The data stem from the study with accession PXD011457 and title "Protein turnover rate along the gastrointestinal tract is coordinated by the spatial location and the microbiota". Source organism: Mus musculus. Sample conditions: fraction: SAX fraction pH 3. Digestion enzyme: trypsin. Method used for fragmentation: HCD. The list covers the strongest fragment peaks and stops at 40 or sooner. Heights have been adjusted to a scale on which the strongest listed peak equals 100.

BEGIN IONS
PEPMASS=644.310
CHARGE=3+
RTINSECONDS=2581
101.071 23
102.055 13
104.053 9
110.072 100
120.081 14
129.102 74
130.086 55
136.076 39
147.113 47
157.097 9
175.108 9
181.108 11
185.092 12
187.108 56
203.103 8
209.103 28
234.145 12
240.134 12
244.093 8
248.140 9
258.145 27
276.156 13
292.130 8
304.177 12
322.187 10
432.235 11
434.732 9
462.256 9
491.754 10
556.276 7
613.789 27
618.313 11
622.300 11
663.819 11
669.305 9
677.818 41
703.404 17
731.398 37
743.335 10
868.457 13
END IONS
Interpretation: [Carbamidomethyl]-AFRWLHNEDQMAVEK [favoured]
Neutral mass: 1929.908 Da
Assigned peaks:
110.072,immonium H
129.102,y(1)-H2O
130.086,y(1)-NH3
147.113,y(1)
677.818,b(10)++
731.398,b(5)
613.789,b(9)++
258.145,y(2)-H2O
101.071,a(1)
703.404,a(5)
120.081,immonium F
276.156,y(2)
102.055,immonium E
868.457,b(6)
304.177,FR internal
432.235,b(3)
618.313,b(4)
491.754,b(7)++
743.335,b(11)++
434.732,b(6)++
669.305,b(10)-NH3++
248.140,a(2)
104.053,immonium M
244.093,NE internal
556.276,b(8)++